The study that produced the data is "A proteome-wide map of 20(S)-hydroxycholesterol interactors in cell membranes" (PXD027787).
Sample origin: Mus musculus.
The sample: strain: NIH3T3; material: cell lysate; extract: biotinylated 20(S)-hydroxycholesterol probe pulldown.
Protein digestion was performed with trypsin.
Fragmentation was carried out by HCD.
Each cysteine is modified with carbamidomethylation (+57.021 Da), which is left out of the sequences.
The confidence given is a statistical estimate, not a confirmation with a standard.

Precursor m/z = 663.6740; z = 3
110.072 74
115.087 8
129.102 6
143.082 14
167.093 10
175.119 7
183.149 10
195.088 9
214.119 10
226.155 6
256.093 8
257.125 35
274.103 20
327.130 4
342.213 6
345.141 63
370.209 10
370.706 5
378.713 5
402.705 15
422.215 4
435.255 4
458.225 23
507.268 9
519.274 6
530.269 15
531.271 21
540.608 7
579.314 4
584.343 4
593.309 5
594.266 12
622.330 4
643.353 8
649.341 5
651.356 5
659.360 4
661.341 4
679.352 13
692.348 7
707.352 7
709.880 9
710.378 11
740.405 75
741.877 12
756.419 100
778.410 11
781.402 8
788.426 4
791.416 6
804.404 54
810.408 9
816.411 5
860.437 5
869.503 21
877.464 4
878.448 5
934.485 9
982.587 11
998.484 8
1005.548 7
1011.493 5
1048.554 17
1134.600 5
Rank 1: (+43.01)-VNIHGGAVSLGHPIGM(+15.99)SGAR
P(correct): 80%
Neutral mass: 1988.000 Da
Peak annotations:
| m/z | ion |
|---|---|
| 110.072 | H immonium |
| 115.087 | a1 |
| 143.082 | b1 |
| 175.119 | y1 |
| 257.125 | b2 |
| 342.213 | a3 |
| 370.209 | b3 |
| 370.706 | y8-CH4SO++ |
| 402.705 | y8++ |
| 422.215 | int(NIHG) |
| 507.268 | b4 |
| 530.269 | y6-CH4SO |
| 540.608 | y17+++ |
| 593.309 | b12++ |
| 594.266 | y6 |
| 643.353 | y7-CH4SO |
| 649.341 | y13++ |
| 692.348 | b7 |
| 707.352 | y7 |
| 709.880 | y16-CH4SO++ |
| 710.378 | y16-CH4SO++ iso1 |
| 740.405 | y8-CH4SO |
| 741.877 | y16++ |
| 778.410 | y17-CH4SO++ |
| 791.416 | b8 |
| 804.404 | y8 |
| 810.408 | y17++ |
| 860.437 | b9-H2O |
| 877.464 | y9-CH4SO |
| 878.448 | b9 |
| 934.485 | y10-CH4SO |
| 998.484 | y10 |
| 1048.554 | b11 |
| 1134.600 | y12-CH4SO |